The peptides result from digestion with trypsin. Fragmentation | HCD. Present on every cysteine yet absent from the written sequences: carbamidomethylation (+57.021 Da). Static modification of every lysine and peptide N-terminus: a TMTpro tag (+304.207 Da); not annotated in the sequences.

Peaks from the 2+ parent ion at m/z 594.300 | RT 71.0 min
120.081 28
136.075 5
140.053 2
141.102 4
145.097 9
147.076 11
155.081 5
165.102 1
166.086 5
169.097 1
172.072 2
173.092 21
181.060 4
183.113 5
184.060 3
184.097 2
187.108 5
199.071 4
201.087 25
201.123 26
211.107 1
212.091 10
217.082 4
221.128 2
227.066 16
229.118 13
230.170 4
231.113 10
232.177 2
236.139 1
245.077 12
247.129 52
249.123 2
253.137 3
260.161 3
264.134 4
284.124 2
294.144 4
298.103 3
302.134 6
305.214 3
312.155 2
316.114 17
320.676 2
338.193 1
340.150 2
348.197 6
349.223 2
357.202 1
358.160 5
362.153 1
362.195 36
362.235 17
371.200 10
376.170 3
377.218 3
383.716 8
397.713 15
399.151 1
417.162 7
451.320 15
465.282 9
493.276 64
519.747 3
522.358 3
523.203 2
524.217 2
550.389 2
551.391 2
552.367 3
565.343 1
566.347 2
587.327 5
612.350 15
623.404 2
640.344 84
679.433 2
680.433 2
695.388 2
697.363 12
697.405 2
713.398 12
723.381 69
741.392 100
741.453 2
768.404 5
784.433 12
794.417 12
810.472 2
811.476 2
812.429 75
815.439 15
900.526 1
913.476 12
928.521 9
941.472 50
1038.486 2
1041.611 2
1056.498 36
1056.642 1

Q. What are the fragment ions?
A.
- b4, 741.392
- b3, 640.344
- b5, 812.429
- b4-H2O, 723.381
- b2, 493.276
- y2, 247.129
- b6, 941.472
- b7, 1056.498
- F immonium, 120.081
- internal AE, 201.087
- internal TA, 173.092
- b1, 362.235
- internal AED, 316.114
- internal ED-H2O, 227.066
- a3, 612.350
- y2-H2O, 229.118
- b5-H2O, 794.417
- a4, 713.398
- a5, 784.433
- a6, 913.476
- internal ED, 245.077
- internal FT-H2O, 231.113
- internal TA-CO, 145.097
- a2, 465.282
- internal TAED, 417.162
- internal TAE, 302.134
- y3-H2O, 358.160
- internal TA-H2O, 155.081
- internal ED-CO, 217.082
- internal AED-H2O, 298.103
- y3, 376.170
- whole tag, 305.214
- b7-H2O, 1038.486
- internal FT-CO, 221.128
- internal TAE-H2O, 284.124
- internal FT, 249.123

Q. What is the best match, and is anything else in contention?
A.
1. GMFTAEDL - 99%

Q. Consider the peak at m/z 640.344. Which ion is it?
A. The ion at m/z 640.344 is b3, corresponding to the first 3 residues (GMF), charge 1+.

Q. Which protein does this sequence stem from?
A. V-type proton ATPase subunit F (Atp6v1f, Q9D1K2), residues 111 to 118.